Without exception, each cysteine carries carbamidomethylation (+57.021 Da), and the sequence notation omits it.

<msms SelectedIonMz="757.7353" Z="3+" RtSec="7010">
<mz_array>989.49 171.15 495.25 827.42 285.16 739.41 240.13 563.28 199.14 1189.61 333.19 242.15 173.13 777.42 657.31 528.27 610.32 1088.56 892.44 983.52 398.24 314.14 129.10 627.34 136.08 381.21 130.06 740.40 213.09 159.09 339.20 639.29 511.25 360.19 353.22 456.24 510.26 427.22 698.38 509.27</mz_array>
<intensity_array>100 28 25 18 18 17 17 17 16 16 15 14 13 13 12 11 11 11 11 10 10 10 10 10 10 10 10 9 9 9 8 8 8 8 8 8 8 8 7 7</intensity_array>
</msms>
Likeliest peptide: VVNSAGVAEVGVTVPDTITEWK
Estimated confidence: 0.99
Other candidates: n/a
Elemental formula: C101H163N25O34
Mass error: +2.0 ppm
Matched intensity: 68%
Source protein: Alpha-2-macroglobulin (A2M, P01023)
Specificity: one end was not made by the enzyme
Peak assignments:
989.49  y8
171.15  a2
495.25  y8++
827.42  b9
563.28  y4
199.14  b2
1189.61  y10
333.19  y2
777.42  y6
657.31  int(PDTITE)
528.27  b6
610.32  b7-NH3
1088.56  y9
892.44  y7
983.52  b11
314.14  int(PDT)
129.10  y1-H2O
627.34  b7
213.09  int(PD)
159.09  immonium W
511.25  b6-NH3
427.22  int(PDTI)
698.38  b8

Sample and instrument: Material from Homo sapiens was analysed. Sample details: material: L-PRF conditioned medium; extract: conditioned medium, 3 kDa ultrafiltration. Peptides were generated by digestion with trypsin. Which instrument and fragmentation? LTQ Orbitrap Elite and HCD.